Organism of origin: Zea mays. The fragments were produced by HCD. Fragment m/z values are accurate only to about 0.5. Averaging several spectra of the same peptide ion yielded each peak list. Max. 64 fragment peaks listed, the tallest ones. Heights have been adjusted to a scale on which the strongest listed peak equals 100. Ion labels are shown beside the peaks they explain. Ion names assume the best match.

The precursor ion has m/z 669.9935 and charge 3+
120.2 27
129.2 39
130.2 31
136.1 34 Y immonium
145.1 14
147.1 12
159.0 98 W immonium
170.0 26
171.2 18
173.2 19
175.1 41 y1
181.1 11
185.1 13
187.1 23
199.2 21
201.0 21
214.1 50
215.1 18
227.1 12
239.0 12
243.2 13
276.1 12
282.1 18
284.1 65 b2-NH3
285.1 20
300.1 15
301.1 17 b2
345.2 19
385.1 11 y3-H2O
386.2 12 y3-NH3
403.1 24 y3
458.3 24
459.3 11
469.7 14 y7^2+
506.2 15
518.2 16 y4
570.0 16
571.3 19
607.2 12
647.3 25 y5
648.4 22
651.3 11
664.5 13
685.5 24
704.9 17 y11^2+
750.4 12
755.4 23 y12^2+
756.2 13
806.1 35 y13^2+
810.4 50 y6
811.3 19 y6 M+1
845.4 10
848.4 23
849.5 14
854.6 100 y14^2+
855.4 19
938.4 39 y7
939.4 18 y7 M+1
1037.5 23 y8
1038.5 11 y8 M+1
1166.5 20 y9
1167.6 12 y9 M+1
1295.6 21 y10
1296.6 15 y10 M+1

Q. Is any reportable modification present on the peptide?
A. None to report.

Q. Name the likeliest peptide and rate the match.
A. WNPTTLEEVKYEDIDR
Confidence: 99%